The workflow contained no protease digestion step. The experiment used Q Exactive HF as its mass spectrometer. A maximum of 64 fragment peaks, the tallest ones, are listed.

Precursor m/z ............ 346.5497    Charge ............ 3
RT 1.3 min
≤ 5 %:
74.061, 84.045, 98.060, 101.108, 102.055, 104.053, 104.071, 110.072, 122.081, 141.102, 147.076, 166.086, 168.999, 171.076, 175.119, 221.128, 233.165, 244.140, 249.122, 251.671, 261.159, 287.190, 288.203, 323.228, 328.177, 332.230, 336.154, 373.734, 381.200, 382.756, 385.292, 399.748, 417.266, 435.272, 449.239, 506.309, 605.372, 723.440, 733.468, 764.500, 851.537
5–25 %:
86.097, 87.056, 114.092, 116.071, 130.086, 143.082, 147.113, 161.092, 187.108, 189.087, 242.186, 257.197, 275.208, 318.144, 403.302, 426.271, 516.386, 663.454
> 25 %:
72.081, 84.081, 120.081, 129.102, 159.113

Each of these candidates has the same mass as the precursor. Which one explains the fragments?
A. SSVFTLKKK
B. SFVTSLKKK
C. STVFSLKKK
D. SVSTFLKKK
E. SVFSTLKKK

SVSTFLKKK, candidate D. Matched b and y ions stand at 7 for A, 5 for B, 6 for C, 12 for D and 8 for E.

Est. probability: 0.99
Assignments: 72.08 is Imm-V; 74.06 is y1^2+; 84.08 is Imm-K-NH3; 86.10 is Imm-L/I; 101.11 is Imm-K; 120.08 is Imm-F; 129.10 is y1-H2O; 130.09 is y1-NH3; 147.11 is y1; 159.11 is a2; 161.09 is internal ST-CO; 171.08 is internal ST-H2O; 187.11 is b2; 189.09 is internal ST; 221.13 is internal TF-CO; 233.17 is internal FL-CO; 242.19 is internal LK; 249.12 is internal TF; 257.20 is y2-H2O; 261.16 is internal FL; 275.21 is y2; 318.14 is internal STF-H2O; 332.23 is y5^2+; 336.15 is internal STF; 382.76 is y6^2+; 385.29 is y3-H2O; 403.30 is y3; 417.27 is y7-H2O^2+; 426.27 is y7^2+; 449.24 is internal STFL; 516.39 is y4; 663.45 is y5; 764.50 is y6; 851.54 is y7